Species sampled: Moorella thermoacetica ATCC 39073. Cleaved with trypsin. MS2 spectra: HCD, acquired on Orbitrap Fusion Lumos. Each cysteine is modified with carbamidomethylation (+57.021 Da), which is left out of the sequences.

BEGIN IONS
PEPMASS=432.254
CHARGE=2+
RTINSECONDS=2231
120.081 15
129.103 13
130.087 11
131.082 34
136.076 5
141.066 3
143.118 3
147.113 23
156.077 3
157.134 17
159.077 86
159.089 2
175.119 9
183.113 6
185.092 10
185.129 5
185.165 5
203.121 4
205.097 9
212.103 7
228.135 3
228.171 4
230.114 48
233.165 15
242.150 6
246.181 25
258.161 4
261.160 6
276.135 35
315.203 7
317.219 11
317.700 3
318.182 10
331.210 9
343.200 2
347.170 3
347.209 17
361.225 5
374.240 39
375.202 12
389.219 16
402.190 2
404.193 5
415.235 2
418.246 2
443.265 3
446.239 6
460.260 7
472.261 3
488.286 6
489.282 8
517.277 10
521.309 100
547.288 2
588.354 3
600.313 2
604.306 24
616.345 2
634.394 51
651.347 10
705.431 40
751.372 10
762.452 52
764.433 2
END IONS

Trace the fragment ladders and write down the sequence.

The uncharged mass of the precursor at m/z 432.254 (2+) is 862.493 Da.

From the C-terminus, the y series, with water plus one proton (19.018) as its origin:
y1 147.113: +128.095 = K
y2 246.181: +99.068 = V
y3 317.219: +71.038 = A
y4 374.240: +57.021 = G
y5 521.309: +147.069 = F
y6 634.394: +113.085 = L/I
y7 705.431: +71.037 = A
y8 762.452: +57.021 = G
The last y ion falls 101.05 short of MH+, which corresponds to T

b-ion ladder, read starting at the N-terminus, from a single proton (1.007):
b2 159.077: +158.070 = possibly A + S, or G + T
b3 230.114: +71.037 = A
b4 343.200: +113.086 = L/I
b6 547.288: +204.088 = possibly F + G
Delta (MH+ - H2O - last b): 298.20 = a gap (residues unknown)

The spectrum is assigned to TGAIFGAVK, calculated mass 862.491 Da. Note that the steps do not separate L from I.

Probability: 99%
Explained peaks: imm(F) = 120.081, y1-18 = 129.103, y1-17 = 130.087, a2 = 131.082, b2-18 = 141.066, y1 = 147.113, int AI-28 = 157.134, b2 = 159.077, int AI = 185.129, int FG = 205.097, b3-18 = 212.103, int GAV = 228.135, y2-18 = 228.171, b3 = 230.114, int GAI = 242.150, y2 = 246.181, y5^2+ = 261.160, int FGA = 276.135, a4 = 315.203, y3 = 317.219, y6^2+ = 317.700, b4 = 343.200, y4 = 374.240, int FGAV = 375.202, int GAIF = 389.219, b5-18 = 472.261, y5 = 521.309, b6 = 547.288, b7-18 = 600.313, y6 = 634.394, y7 = 705.431, y8 = 762.452
Probable co-eluting peptide: LFGTDGVR, charge 2, m/z 432.73; its peaks: y1 = 175.119, b3 = 318.182, y3 = 331.210, y4 = 446.239, y6 = 604.306, y7 = 751.372